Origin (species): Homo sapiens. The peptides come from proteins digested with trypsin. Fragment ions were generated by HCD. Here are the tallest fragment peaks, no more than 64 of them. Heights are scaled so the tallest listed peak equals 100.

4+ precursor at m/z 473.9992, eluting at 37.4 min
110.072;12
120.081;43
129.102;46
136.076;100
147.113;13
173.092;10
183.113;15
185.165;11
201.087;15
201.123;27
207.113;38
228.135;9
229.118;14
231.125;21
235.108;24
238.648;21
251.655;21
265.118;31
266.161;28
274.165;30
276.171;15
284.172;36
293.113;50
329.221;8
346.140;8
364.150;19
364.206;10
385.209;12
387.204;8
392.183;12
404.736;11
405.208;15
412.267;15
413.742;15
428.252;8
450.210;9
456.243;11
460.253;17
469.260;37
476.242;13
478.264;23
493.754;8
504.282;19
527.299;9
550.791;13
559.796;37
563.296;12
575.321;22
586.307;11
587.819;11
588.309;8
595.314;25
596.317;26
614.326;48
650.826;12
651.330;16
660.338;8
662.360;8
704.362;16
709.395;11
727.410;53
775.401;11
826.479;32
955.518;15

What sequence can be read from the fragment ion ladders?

From precursor m/z 473.9992 and charge 4+, the neutral mass comes to 1891.968 Da.

In the y series, reading runs from the C-terminus and begins at water plus a proton (19.018):
y1 147.113: +128.095 = K
y2 284.172: +137.059 = H
y3 412.267: +128.095 = K
y4 527.299: +115.032 = D
y5 614.326: +87.027 = S
y6 727.410: +113.084 = L/I
y7 826.479: +99.069 = V
y8 955.518: +129.039 = E
Intact peptide (MH+) less the final y ion: 937.46 = a gap, not read here

We read the b series from the N-terminus, starting from a proton (1.007):
b2 276.171: +275.164 = a mass that would fit F + K
b4 504.282: +228.111 = a mass that would fit D + L/I, or E + V, or M + P
b5 575.321: +71.039 = A
b6 704.362: +129.041 = E
b7 775.401: +71.039 = A

From b 775.401, y 955.518 and the neutral mass: 163.06 = Y

These singly charged ions give only part of the sequence: <275.164><228.111>AEAYEVLSDKHK. Leu and Ile weigh the same, so both are written L.

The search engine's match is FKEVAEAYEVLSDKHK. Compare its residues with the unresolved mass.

FK accounts for the 275.164 gap (calc. 275.163).
EV accounts for the 228.111 gap (calc. 228.111).
Calculated mass 1891.968 Da; observed 1891.968 Da.

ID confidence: very strong
Fragment ions:
mz,ion
110.072,imm. H
120.081,imm. F
129.102,y1-18
136.076,imm. Y
147.113,y1
173.092,int(AE-28)
183.113,int(LS-18)
201.087,int(AE)
201.123,int(LS)
207.113,int(AY-28)
229.118,int(EV)
235.108,int(AY)
265.118,int(YE-28)
266.161,y2-18
276.171,b2
284.172,y2
293.113,int(YE)
346.140,int(EAY-18)
364.150,int(EAY)
364.206,y6^2
387.204,b3-18
392.183,int(YEV)
404.736,y7-18^2
405.208,y14^4
412.267,y3
413.742,y7^2
428.252,int(KEVA)
469.260,y8-18^2
478.264,y8^2
504.282,b4
527.299,y4
550.791,y9-18^2
559.796,y9^2
575.321,b5
586.307,y10-18^2
595.314,y10^2
596.317,y5-18
614.326,y5
650.826,y11-18^2
651.330,y11-18^2 isotope
704.362,b6
709.395,y6-18
727.410,y6
775.401,b7
826.479,y7
955.518,y8